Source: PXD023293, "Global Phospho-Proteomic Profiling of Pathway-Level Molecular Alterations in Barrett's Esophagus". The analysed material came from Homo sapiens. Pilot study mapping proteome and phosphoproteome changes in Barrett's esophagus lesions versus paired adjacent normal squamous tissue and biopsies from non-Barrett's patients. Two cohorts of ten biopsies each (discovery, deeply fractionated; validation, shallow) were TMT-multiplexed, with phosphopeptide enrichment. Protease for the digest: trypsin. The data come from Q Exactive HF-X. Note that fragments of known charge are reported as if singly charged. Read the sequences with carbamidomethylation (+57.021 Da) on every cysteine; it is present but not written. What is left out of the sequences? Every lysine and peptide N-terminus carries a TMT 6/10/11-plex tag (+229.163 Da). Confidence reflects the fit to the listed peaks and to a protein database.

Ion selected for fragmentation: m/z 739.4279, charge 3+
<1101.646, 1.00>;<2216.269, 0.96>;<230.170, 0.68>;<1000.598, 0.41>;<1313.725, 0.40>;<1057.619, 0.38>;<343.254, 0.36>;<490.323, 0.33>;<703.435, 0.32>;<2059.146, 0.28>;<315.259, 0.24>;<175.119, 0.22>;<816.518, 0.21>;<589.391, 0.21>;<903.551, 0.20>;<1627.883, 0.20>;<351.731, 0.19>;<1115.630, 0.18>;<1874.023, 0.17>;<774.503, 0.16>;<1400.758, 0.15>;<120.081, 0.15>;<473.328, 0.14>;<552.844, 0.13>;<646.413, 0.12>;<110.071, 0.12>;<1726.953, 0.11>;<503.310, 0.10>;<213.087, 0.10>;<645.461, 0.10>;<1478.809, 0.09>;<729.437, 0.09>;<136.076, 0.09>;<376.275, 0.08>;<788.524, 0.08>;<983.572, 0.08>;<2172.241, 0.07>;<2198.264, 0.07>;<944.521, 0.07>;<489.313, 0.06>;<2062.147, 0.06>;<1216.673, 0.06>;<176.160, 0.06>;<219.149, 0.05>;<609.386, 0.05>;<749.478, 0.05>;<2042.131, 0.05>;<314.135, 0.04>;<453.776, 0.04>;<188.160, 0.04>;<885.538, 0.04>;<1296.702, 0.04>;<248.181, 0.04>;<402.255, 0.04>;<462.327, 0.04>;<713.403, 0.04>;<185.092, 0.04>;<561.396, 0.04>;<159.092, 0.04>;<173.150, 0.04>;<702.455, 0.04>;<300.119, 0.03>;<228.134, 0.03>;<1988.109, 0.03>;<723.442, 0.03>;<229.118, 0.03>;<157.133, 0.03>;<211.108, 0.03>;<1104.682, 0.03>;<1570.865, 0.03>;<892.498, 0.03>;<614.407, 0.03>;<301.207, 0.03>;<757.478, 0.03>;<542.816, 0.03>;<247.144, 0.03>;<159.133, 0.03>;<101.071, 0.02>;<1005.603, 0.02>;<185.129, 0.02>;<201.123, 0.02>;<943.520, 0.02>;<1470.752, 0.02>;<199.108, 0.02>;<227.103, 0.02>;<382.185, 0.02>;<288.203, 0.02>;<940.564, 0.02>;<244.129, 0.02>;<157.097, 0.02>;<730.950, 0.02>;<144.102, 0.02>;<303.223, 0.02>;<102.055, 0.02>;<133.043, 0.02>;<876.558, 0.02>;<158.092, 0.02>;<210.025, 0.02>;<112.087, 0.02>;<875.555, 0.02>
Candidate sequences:
* IFVGGLSPDTPEEKIR, probability 0.99
PTMs: only the fixed ones
Calculated mass: 2215.2618 Da
Mass error: +0.0 ppm
Intensity explained: 73%
Cleavages seen: 15 of 15
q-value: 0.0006
Source protein: Heterogeneous nuclear ribonucleoprotein D0 (HNRNPD, Q14103)
Protein positions: 184-199
Organism: Homo sapiens
Observed mass: 2215.262 Da
Stretches of unproven order: none
What each peak is: [(102.055, "Imm-E"), (112.087, "Imm-R-NH3"), (120.081, "Imm-F"), (157.097, "int VG"), (158.092, "y1-NH3"), (175.119, "y1"), (185.092, "int SP"), (199.108, "int TP"), (201.123, "int LS"), (213.087, "int PD"), (219.149, "int FV-CO"), (227.103, "int PE"), (228.134, "int GGL"), (230.170, "cleaved tag"), (247.144, "int FV"), (288.203, "y2"), (300.119, "int SPD"), (314.135, "int PDT"), (315.259, "a1"), (343.254, "b1"), (462.327, "a2"), (490.323, "b2"), (542.816, "y7-NH3++"), (561.396, "a3"), (589.391, "b3"), (645.461, "y3"), (646.413, "b4"), (703.435, "b5"), (713.403, "int PEEK"), (729.437, "int EEKI"), (757.478, "y4-NH3"), (774.503, "y4"), (788.524, "a6"), (816.518, "b6"), (875.555, "a7"), (876.558, "a7 isotope"), (885.538, "b7-H2O"), (903.551, "b7"), (983.572, "y6-NH3"), (1000.598, "b8"), (1101.646, "y7"), (1115.630, "b9"), (1216.673, "b10"), (1296.702, "y9-NH3"), (1313.725, "b11"), (1400.758, "y10"), (1570.865, "y12"), (1627.883, "y13"), (1726.953, "y14"), (1874.023, "y15"), (2216.269, "precursor")]